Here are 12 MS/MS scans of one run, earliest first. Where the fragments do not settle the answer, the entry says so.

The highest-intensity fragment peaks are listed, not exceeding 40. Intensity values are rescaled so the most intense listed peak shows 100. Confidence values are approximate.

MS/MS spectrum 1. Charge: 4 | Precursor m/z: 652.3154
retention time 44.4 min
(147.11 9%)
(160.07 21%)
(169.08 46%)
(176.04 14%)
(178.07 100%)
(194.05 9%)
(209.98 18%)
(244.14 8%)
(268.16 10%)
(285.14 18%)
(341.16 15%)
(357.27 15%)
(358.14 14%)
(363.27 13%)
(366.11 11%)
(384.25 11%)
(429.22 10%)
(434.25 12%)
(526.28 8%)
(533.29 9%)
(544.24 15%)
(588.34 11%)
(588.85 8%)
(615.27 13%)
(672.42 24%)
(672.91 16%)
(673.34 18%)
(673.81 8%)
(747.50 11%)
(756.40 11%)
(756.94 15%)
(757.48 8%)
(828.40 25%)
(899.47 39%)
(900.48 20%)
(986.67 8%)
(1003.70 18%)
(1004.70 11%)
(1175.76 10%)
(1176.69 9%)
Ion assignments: 147.11 y1+ +K | 363.27 y3+ +SE | 434.25 y4+ +A | 533.29 y5+ +V | 747.50 y7+ +DV | 1003.70 y9+ +QK | 1175.76 y11+ +GD | 756.40 y15++ | 285.14 b2+ +FH | 357.27 b6++ | 828.40 b7+ +D | 899.47 b8+ +A | 986.67 y9-NH3+ | 900.48 b8+ M+1 | 1004.70 y9+ M+1
Ranking: {"FHPDTDDAPVPAPAGDQKDVVASEK": 0.99}
Precursor mass error: +1.1 ppm
Bond coverage: 12 of 24
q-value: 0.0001
Residues whose order the peaks leave open: F1-H2, P3-D6, P9-V10, P11-A14, G15-D16, Q17-K18, D19-V20, S23-E24

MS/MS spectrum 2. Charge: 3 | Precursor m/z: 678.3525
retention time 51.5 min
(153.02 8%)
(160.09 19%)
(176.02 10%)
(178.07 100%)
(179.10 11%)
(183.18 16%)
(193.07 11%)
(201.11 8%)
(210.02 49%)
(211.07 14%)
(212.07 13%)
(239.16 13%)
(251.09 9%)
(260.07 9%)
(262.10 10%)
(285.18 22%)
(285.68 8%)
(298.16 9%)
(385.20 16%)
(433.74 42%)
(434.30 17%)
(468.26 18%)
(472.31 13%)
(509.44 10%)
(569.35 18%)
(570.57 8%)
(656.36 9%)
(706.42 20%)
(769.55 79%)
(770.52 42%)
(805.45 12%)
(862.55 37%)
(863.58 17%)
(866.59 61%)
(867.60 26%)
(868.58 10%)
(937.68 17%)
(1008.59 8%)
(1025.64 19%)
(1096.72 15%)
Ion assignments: 569.35 b18+++ | 433.74 b9++ or y9++ | 769.55 y8+ or b8+ | 866.59 y9+ or b9+
Ranking: {"RGSTGPRGPPGFPGTPGQPGR": 0.40, "another sequence or form": 0.60}

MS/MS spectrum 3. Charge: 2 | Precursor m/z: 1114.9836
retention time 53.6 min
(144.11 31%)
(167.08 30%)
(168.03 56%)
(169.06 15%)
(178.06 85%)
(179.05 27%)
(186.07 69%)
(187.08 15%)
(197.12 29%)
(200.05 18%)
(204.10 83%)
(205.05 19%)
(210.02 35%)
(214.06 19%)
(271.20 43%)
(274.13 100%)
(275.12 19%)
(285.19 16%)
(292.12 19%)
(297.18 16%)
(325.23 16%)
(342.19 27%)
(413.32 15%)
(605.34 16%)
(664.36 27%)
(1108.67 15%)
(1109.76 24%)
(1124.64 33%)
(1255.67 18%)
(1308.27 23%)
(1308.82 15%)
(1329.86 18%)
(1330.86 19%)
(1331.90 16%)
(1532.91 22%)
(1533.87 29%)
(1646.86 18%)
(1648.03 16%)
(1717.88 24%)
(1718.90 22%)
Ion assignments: 664.36 y4+ | 1124.64 y9+ | 1255.67 y10+ +M | 1532.91 y12+ +YN | 1646.86 y13+ +N | 1717.88 y14+ +A | 271.20 b3+ +AAQ | 342.19 b4+ +A | 413.32 b5+ +A | 325.23 b4-NH3+ | 1648.03 y13+ M+1 | 1718.90 y14+ M+1
Ranking: {"AAQAAVANYNMGSNSDYYYR": 0.90}
Precursor mass error: -3.0 ppm
Bond coverage: 9 of 19
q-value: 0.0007
Residues whose order the peaks leave open: A1-Q3, Y9-N10, G12-D16, Y17-R20

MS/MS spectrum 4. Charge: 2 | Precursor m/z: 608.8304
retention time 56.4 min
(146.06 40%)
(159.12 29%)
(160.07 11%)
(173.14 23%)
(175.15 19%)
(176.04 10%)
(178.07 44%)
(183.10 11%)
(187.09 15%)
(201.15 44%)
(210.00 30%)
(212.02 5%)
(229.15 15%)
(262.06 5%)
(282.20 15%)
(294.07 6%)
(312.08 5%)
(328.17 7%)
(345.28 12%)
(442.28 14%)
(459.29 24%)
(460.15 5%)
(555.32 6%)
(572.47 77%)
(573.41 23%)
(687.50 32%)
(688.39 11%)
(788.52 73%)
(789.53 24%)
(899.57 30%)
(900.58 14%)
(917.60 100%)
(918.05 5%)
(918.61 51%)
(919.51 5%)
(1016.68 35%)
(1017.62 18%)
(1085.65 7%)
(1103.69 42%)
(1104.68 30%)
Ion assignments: 175.15 y1+ +R | 345.28 y3+ +GL | 459.29 y4+ +N | 572.47 y5+ +I | 687.50 y6+ +D | 788.52 y7+ +T | 917.60 y8+ +E | 1016.68 y9+ +V | 1103.69 y10+ +S | 201.15 b2+ +LS | 328.17 y3-NH3+ | 442.28 y4-NH3+ | 555.32 y5-NH3+ | 1085.65 y10-H2O+ | 183.10 b2-H2O+ | 282.20 b3-H2O+ | 173.14 a2+ | 460.15 y4+ M+1 | 573.41 y5+ M+1 | 688.39 y6+ M+1 | 789.53 y7+ M+1 | 1017.62 y9+ M+1 | 1104.68 y10+ M+1
Ranking: {"LSVETDINGLR": 0.99}
Precursor mass error: +0.3 ppm
Bond coverage: 9 of 10
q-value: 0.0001
Residues whose order the peaks leave open: G9-L10

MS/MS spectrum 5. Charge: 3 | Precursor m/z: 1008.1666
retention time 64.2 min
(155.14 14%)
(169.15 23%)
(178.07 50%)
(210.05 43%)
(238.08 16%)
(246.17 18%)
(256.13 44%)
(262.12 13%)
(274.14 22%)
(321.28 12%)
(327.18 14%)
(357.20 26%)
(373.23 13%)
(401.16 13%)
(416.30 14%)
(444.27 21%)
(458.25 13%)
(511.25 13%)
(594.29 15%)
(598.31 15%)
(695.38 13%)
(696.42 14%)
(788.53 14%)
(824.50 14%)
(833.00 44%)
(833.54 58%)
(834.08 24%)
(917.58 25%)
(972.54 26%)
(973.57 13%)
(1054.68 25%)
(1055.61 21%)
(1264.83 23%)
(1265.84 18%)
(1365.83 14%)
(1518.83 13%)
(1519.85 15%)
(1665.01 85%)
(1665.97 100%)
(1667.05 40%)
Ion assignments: 416.30 y4+ | 788.53 y7+ +ENE | 917.58 y8+ +E | 1054.68 y9+ +H | 1264.83 y11+ +PL | 1365.83 y12+ +T | 1665.01 y15+ +PSD | 833.00 y15++ | 274.14 b3+ +ATT | 155.14 b2-H2O+ | 256.13 b3-H2O+ | 511.25 b6-H2O+ | 246.17 y2+ or a3+ | 1055.61 y9+ M+1 | 1265.84 y11+ M+1 | 1665.97 y15+ M+1
Ranking: {"ATTPASTTASDVAAIPSDTPLHEENEGIVK": 0.90}
Precursor mass error: +0.0 ppm
Bond coverage: 8 of 29
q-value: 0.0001
Residues whose order the peaks leave open: A1-T3, P4-I15, P16-D18, P20-L21, E24-E26, G27-K30

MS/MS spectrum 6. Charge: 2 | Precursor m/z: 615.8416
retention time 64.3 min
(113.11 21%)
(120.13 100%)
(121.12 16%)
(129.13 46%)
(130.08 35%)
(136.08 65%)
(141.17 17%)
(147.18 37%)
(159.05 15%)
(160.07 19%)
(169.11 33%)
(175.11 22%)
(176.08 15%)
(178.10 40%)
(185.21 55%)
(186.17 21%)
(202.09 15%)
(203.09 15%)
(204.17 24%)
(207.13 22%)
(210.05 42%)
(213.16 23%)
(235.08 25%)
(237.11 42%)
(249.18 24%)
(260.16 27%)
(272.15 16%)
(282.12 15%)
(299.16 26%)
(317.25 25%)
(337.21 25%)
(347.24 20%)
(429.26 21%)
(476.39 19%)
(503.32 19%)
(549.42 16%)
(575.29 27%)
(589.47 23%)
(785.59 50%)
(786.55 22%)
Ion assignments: 147.18 y1+ +K | 260.16 y2+ +L | 347.24 y3+ +S | 476.39 y4+ +E | 589.47 y5+ +L | 785.59 y7+ +PV | 299.16 b3+ +QGL | 129.13 y1-H2O+ | 169.11 b2-NH3+ | 282.12 b3-NH3+ | 429.26 b4-NH3+ | 786.55 y7+ M+1
Ranking: {"QGLM(ox)PVLESLK": 0.99}
Precursor mass error: -0.3 ppm
Bond coverage: 7 of 10
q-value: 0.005
Residues whose order the peaks leave open: Q1-L3, P5-V6

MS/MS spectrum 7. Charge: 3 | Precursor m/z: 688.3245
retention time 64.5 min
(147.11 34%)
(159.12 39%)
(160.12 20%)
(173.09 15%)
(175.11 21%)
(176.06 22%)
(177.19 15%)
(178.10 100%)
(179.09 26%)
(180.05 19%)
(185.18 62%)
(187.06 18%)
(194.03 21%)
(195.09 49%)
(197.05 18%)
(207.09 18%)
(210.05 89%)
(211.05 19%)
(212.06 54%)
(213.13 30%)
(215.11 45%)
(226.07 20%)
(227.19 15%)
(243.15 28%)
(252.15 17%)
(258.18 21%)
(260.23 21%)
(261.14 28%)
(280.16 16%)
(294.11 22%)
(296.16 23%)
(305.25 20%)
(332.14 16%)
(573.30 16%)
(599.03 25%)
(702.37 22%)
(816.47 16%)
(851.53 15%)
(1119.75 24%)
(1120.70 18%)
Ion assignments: 147.11 y1+ +K | 305.25 y3+ +SA | 210.05 y4++ +I | 1119.75 y10+ | 243.15 b2+ +LE | 215.11 a2+ | 1120.70 y10+ M+1
Ranking: {"LEESFSHNPC(cam)LMEAISAK": 0.90}
Precursor mass error: +0.8 ppm
Bond coverage: 5 of 17
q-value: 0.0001
Residues whose order the peaks leave open: L1-E2, E3-N8, P9-A14, S16-A17

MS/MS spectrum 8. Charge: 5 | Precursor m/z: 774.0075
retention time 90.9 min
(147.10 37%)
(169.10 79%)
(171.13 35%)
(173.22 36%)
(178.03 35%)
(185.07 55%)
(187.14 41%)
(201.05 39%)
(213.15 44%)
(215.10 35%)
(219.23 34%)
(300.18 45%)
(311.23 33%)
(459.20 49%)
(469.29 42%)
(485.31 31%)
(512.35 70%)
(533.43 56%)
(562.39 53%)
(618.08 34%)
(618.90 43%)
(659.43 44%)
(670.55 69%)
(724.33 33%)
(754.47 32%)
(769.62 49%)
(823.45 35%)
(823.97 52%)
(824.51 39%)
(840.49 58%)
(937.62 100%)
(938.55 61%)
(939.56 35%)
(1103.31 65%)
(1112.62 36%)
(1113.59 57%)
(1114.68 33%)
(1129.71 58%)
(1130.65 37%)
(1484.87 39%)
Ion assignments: 147.10 y1+ +K | 533.43 y5+ | 670.55 y6+ +H | 769.62 y7+ +V | 840.49 y8+ +A | 937.62 y9+ +P | 1484.87 y14+ | 215.10 b2+ +VD | 1113.59 b10+ | 187.14 a2+ | 938.55 y9+ M+1 | 1114.68 b10+ M+1
Ranking: {"VDPVNFKLLSHSLLVTLAC(cam)HHPSDFTPAVHASLDK": 0.90}
Precursor mass error: +0.7 ppm
Bond coverage: 9 of 34
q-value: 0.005
Residues whose order the peaks leave open: V1-D2, P3-S10, H11-H21, P22-T26, A31-D34

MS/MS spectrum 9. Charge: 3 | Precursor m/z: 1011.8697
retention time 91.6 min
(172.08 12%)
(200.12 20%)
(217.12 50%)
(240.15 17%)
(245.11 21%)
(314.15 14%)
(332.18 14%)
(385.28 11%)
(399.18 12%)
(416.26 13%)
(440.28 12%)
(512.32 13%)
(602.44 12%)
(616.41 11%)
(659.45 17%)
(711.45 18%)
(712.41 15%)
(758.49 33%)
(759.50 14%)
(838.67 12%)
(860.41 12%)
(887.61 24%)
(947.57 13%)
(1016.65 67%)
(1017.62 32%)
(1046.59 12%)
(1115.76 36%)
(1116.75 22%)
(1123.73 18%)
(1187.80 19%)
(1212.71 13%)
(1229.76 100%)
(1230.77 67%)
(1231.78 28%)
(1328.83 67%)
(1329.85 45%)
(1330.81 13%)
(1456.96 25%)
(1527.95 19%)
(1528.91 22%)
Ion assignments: 416.26 y4+ | 602.44 y6+ +GE | 659.45 y7+ +G | 758.49 y8+ +V | 887.61 y9+ +E | 1016.65 y10+ +E | 1115.76 y11+ +V | 1229.76 y12+ +N | 1328.83 y13+ +V | 1456.96 y14+ +K | 1527.95 y15+ +A | 332.18 b3+ +MLS | 860.41 b8+ | 947.57 b9+ +S | 1046.59 b10+ +V | 1212.71 y12-NH3+ | 385.28 b4-H2O+ | 759.50 y8+ M+1 | 1017.62 y10+ M+1 | 1116.75 y11+ M+1 | 1230.77 y12+ M+1 | 1329.85 y13+ M+1 | 1528.91 y15+ M+1
Ranking: {"MLSAEEKASVLSLFAKVNVEEVGGEALGR": 0.99}
Precursor mass error: +0.7 ppm
Bond coverage: 15 of 28
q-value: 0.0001
Residues whose order the peaks leave open: M1-S3, A4-A8, L11-F14, G24-E25, A26-R29

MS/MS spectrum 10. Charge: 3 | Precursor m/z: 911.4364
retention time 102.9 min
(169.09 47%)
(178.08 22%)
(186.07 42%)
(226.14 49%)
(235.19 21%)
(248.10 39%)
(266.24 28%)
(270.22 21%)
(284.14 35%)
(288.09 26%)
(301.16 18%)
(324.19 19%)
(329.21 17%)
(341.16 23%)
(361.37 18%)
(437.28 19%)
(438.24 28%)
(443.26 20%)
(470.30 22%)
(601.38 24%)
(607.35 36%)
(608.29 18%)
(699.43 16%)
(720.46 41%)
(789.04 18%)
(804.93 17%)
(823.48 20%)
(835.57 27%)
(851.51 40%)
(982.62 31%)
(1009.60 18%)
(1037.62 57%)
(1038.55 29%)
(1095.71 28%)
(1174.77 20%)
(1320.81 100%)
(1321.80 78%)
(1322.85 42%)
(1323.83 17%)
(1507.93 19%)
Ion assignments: 284.14 y2+ +HK | 470.30 y3+ +W | 607.35 y4+ +H | 720.46 y5+ +L | 835.57 y6+ +D | 982.62 y7+ +F | 1095.71 y8+ +L | 1320.81 y10+ +PQ | 186.07 b2+ +GQ | 301.16 b3+ +D | 266.24 y2-H2O+ | 169.09 b2-NH3+ | 341.16 b4-NH3+ | 699.43 y17-H2O+++ or y17-NH3+++ | 608.29 y4+ M+1 | 1321.80 y10+ M+1
Ranking: {"GQDGDFVSC(cam)IFSVPQLFDLHWHK": 0.90}
Precursor mass error: +0.8 ppm
Bond coverage: 10 of 22
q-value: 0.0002
Residues whose order the peaks leave open: G1-Q2, G4-V13, P14-Q15, H22-K23

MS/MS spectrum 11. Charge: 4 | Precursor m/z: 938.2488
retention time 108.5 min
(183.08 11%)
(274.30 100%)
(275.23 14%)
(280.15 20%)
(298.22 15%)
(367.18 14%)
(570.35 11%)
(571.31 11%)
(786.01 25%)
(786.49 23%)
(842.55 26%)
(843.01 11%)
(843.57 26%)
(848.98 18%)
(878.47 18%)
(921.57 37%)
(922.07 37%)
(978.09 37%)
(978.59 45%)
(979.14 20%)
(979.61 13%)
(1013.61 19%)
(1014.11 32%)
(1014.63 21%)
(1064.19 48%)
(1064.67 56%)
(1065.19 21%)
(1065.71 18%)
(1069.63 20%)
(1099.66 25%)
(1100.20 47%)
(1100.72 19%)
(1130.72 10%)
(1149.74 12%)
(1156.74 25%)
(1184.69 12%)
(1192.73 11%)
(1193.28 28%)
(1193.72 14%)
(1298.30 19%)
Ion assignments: 786.01 y14++ | 842.55 y15++ +L | 921.57 y17++ +SA | 978.09 y18++ +L | 1013.61 y19++ +A | 1064.19 y20++ +T | 1099.66 y21++ +A | 1192.73 y23++ +SV | 274.30 b3+ +SGE | 843.57 b9+ | 1069.63 b11+ +LL | 1156.74 b12+ +S
Ranking: {"SGESPTANVLLSPLSVATALSALSLGAEQRTESSIHR": 0.90}
Precursor mass error: +1.7 ppm
Bond coverage: 12 of 36
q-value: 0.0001
Residues whose order the peaks leave open: S1-E3, S4-V9, P13-L14, S15-V16, S21-A22, S24-R37

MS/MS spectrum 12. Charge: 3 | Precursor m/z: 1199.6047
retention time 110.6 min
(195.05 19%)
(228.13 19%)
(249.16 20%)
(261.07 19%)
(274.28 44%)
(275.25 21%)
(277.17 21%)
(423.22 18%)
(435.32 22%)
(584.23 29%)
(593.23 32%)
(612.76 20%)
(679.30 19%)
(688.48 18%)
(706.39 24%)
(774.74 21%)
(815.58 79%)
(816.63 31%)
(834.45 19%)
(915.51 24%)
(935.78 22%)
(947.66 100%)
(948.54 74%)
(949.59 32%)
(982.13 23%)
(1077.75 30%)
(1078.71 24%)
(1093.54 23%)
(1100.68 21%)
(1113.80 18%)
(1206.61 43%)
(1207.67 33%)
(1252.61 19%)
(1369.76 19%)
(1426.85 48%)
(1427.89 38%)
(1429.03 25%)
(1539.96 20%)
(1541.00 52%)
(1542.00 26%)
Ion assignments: 815.58 y7+ | 1077.75 y9+ +YV | 1206.61 y10+ +E | 1369.76 y11+ +Y | 1426.85 y12+ +G | 1539.96 y13+ +L | 274.28 b3+ +DSA | 593.23 b6+ +DGF | 706.39 b7+ +L | 834.45 b8+ +K | 947.66 b9+ +I | 688.48 b7-H2O+ | 1113.80 b11-H2O+ | 816.63 y7+ M+1 | 948.54 b9+ M+1 | 1078.71 y9+ M+1 | 1207.67 y10+ M+1 | 1427.89 y12+ M+1
Ranking: {"DSADGFLKIPSKMDFELYLGYEYVTALQNLR": 0.90}
Precursor mass error: +0.4 ppm
Bond coverage: 11 of 30
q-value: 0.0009
Residues whose order the peaks leave open: D1-A3, D4-F6, P10-Y18, Y23-V24, T25-R31

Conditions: Digestion of the proteins employed trypsin. Fragmentation type: HCD. Expect fragment mass errors of up to 0.5 m/z.